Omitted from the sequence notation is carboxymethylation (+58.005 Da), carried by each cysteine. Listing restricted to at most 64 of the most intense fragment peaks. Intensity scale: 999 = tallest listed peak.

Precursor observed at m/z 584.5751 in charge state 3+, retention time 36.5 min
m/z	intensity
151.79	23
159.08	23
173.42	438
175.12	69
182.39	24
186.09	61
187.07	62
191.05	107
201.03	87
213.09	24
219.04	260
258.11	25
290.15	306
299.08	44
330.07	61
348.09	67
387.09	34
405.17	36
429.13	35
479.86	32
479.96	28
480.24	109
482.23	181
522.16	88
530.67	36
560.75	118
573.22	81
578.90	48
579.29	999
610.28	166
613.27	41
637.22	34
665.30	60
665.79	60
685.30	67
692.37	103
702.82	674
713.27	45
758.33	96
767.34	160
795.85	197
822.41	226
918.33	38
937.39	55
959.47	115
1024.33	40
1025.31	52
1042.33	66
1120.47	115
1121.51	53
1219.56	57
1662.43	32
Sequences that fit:
1. CGEGQVCH[Oxidation]NLPGSYR, 25%
Annotated peaks:
159.08,int GE-CO
175.12,y1
186.09,int GQ
187.07,int GE
191.05,a2
201.03,b2-H2O
219.04,b2
290.15,y5^2
330.07,b3-H2O
348.09,b3
387.09,b4-H2O
480.24,y8^2
482.23,y4
522.16,b9-NH3^2
530.67,b9^2
560.75,y9^2
578.90,p-NH3^3
579.29,y5
610.28,y10^2
665.30,y11-H2O^2
665.79,y11-NH3^2
692.37,y6
702.82,y12^2
758.33,y13-H2O^2
767.34,y13^2
795.85,y14^2
959.47,y8
1042.33,b9-H2O
1120.47,y9
1219.56,y10

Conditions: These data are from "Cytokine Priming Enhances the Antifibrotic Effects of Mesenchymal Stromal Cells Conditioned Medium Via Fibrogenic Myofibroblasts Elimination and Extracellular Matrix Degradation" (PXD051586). Derived from Homo sapiens. Recorded for this sample: strain: adipose-derived mesenchymal stromal cells; material: conditioned medium; treatment: none (resting); extract: proteins retained on 3 kDa filter. The digest was prepared with trypsin. Instrument: Orbitrap Fusion.